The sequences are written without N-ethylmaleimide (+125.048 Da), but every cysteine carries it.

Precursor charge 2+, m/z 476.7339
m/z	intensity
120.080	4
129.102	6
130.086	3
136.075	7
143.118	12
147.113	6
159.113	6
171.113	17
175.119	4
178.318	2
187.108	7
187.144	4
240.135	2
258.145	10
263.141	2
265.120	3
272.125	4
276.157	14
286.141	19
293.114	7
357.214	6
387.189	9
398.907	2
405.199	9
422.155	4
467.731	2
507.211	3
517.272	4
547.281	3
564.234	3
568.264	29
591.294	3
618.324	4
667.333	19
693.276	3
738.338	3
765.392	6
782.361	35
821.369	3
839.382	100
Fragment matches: y1-H2O (129.102), y1-NH3 (130.086), imm Y (136.075), a2 (143.118), y1 (147.113), b2 (171.113), a3 (258.145), int(VY) (263.141), int(YE-CO) (265.120), int(GDV) (272.125), y2 (276.157), b3 (286.141), int(YE) (293.114), y3-H2O (387.189), y3 (405.199), int(YEE) (422.155), precursor-H2O^2 (467.731), int(DVYE) (507.211), y4 (568.264), y5 (667.333), y6 (782.361), y7-H2O (821.369), y7 (839.382)
Assignment: LGDVYEEK (99%)
PTMs: none | Chemical formula: C42H65N9O16 | Calculated monoisotopic mass: 951.4549 Da | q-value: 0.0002 | Residues the ladder does not order: none

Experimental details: Species in the dataset: Yarrowia lipolytica and Rhodotorula toruloides. The sample: strain: IFO0880; material: cells; method: label-free data-dependent acquisition, Orbitrap Fusion Lumos. Digested with trypsin. These are HCD spectra.